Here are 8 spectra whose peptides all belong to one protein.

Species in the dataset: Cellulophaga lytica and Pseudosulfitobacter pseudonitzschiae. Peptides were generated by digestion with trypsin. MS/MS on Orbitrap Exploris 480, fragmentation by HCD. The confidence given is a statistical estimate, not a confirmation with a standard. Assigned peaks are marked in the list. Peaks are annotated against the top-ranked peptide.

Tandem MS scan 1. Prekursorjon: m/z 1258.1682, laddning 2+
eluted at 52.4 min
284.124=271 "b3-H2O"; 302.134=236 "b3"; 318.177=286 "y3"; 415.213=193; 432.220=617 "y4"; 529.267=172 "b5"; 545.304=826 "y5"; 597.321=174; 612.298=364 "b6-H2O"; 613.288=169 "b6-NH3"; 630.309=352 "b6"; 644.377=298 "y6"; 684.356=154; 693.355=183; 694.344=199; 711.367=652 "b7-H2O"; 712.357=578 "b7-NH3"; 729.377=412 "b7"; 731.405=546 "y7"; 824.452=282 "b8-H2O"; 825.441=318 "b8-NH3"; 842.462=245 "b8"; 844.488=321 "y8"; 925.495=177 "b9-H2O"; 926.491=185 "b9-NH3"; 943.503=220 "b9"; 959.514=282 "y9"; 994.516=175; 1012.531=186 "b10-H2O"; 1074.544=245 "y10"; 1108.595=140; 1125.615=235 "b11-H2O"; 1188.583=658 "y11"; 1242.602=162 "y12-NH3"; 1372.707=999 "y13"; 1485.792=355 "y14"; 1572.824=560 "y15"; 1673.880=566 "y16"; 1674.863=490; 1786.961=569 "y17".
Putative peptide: ATELNTVLTSLIANDDLSVLNGNK
Chance of being right: 0.99
Other contenders: n/a

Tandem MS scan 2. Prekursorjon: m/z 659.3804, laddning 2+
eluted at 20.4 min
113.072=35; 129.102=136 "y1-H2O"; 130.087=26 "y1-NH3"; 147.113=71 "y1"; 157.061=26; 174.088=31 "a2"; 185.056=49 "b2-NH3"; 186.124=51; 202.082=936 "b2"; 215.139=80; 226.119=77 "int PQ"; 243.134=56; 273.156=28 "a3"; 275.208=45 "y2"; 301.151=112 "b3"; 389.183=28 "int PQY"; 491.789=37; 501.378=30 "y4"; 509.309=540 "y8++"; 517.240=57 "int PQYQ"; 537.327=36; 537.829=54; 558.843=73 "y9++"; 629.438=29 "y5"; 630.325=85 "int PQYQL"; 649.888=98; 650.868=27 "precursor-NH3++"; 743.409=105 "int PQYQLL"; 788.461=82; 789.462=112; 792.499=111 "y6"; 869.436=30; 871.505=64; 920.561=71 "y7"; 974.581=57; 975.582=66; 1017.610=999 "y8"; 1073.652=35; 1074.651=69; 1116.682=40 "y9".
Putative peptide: SNVPQYQLLKK
Chance of being right: 0.99
Other contenders: n/a

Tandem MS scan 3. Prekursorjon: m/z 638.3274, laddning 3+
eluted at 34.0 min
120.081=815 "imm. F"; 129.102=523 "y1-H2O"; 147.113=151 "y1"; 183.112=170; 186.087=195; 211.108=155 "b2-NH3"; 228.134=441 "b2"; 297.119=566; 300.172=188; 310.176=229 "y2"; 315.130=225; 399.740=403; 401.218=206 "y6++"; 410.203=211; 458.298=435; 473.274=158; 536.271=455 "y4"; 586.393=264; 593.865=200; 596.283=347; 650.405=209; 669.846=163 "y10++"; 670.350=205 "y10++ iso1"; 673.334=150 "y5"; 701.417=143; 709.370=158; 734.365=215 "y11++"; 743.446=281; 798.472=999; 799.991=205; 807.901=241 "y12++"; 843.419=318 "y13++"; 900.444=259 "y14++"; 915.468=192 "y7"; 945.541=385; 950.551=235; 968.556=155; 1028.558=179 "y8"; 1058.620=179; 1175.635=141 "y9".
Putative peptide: LNAFEYFLNKHPEYK
Chance of being right: 0.99
Other contenders: n/a

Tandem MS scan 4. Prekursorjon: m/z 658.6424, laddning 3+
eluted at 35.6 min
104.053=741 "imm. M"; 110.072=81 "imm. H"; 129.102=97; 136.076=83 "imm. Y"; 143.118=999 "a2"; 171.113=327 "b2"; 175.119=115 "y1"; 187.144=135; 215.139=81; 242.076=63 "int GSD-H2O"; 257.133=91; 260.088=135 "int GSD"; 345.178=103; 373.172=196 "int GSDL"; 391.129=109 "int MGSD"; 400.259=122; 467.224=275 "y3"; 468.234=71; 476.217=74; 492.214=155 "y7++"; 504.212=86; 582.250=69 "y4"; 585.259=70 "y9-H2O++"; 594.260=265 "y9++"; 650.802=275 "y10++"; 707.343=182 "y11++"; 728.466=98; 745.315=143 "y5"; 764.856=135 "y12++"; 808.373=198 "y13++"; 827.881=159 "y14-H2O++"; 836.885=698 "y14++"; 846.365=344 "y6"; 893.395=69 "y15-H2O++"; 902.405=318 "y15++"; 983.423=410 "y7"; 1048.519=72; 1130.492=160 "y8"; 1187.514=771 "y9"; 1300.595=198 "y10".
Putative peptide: GLMGSDLIGFHTYDYER
Chance of being right: 0.99
Other contenders: n/a

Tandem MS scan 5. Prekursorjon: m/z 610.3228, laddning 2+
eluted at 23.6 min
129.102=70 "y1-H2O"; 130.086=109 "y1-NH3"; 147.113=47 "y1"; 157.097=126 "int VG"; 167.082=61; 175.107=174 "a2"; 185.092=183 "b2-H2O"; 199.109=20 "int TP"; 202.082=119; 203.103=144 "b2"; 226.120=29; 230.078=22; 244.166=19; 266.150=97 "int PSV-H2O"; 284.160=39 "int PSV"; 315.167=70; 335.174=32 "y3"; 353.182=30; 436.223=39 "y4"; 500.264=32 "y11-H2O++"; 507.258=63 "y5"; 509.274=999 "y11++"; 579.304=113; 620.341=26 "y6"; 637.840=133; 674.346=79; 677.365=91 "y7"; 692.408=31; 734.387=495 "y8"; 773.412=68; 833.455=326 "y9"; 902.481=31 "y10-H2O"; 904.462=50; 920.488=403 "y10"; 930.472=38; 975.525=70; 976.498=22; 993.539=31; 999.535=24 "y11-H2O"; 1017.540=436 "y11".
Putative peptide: TTPSVGGLATGMK
Chance of being right: 0.99
Other contenders: n/a

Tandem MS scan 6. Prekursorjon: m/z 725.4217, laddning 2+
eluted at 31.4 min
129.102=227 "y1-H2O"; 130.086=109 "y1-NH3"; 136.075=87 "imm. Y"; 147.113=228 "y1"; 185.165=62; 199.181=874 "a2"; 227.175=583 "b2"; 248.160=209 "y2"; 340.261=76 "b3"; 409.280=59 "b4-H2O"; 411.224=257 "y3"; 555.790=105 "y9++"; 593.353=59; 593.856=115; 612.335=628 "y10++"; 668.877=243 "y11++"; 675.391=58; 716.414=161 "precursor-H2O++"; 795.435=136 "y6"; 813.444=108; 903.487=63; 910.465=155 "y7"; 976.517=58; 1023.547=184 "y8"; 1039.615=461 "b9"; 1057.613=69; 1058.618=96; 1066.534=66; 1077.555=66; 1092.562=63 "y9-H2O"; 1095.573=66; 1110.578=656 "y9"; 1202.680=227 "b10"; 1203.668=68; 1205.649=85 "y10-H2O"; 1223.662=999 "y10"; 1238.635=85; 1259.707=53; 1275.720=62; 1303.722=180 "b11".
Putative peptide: LILSIDRLDYTK
Chance of being right: 0.99
Other contenders: n/a

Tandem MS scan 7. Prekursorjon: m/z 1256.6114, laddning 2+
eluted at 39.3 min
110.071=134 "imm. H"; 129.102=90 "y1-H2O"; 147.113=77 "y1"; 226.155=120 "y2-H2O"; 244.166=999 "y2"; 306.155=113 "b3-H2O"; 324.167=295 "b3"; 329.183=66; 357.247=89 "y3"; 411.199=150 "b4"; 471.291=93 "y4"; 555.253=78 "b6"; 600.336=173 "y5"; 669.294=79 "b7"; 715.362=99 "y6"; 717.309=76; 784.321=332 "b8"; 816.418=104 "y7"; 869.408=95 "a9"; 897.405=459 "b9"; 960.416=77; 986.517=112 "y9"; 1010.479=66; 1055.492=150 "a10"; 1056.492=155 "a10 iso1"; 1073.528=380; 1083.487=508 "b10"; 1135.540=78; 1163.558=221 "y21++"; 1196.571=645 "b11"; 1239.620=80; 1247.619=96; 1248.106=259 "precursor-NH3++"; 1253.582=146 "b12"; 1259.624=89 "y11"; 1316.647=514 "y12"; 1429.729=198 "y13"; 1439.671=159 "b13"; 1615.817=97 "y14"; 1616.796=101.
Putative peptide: SVHSGSNDLWIGWSGLTDENIPK
Chance of being right: 0.99
Other contenders: n/a

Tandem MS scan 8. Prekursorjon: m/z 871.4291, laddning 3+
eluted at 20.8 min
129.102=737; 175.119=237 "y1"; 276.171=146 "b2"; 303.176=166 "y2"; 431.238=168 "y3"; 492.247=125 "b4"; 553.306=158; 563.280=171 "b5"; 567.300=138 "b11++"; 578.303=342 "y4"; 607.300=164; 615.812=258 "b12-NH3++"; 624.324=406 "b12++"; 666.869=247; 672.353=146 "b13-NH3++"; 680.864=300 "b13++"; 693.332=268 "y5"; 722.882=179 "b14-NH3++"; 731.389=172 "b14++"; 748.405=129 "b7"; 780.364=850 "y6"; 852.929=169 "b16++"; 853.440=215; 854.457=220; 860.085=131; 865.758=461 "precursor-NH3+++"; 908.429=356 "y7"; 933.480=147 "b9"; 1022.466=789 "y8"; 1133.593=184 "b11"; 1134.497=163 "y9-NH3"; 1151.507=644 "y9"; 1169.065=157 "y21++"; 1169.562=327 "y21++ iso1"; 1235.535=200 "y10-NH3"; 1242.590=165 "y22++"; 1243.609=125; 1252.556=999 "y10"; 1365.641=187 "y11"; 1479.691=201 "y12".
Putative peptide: KFSEAGKANSLNITENQSDFQQR
Chance of being right: 0.99
Other contenders: n/a

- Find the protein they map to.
  Alpha,alpha-trehalose-phosphate synthase (Celly_2540, F0RIL3, Cellulophaga lytica).

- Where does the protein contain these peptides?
  TTPSVGGLATGMK (24-36), SVHSGSNDLWIGWSGLTDENIPK (37-59), GLMGSDLIGFHTYDYER (187-203), KFSEAGKANSLNITENQSDFQQR (242-264), LILSIDRLDYTK (277-288), LNAFEYFLNKHPEYK (294-308), SNVPQYQLLKK (322-332), ATELNTVLTSLIANDDLSVLNGNK (634-657).

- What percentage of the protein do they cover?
  They cover 138 of 735 residues (19%).